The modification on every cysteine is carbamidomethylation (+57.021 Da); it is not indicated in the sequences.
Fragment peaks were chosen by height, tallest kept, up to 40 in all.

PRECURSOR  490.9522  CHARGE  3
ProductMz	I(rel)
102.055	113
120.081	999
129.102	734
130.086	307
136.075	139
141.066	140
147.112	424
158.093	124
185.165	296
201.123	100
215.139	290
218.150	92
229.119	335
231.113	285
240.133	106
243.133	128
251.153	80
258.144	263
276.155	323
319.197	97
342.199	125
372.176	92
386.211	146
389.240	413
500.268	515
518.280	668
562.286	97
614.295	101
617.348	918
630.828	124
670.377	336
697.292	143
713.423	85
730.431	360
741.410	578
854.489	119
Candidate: KLEEIGALVEIEK (high)
Formula: C66H115N15O22
Calculated mass: 1469.8341 Da
Mass error: +0.4 ppm
Intensity explained: 70%
From protein: Valine--tRNA ligase (valS, Q8DSL1)
Species: Streptococcus mutans
Neutral mass: 1469.835 Da
Identified fragments: 147.11 (y1), 276.16 (y2), 389.24 (y3), 518.28 (y4), 617.35 (y5), 730.43 (y6), 500.27 (b4), 670.38 (b6), 741.41 (b7), 854.49 (b8), 129.10 (y1-H2O), 130.09 (y1-NH3), 258.14 (y2-H2O), 201.12 (int(VE-CO)), 215.14 (int(LE-CO)), 229.12 (int(VE)), 243.13 (int(LE)), 342.20 (int(LVE)), 372.18 (int(LEE)), 102.06 (Imm-E)

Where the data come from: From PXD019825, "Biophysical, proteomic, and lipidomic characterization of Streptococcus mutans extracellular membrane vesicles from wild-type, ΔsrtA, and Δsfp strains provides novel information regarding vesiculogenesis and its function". The material is from Streptococcus mutans serotype C. The digestion used trypsin. Recorded on Q Exactive HF.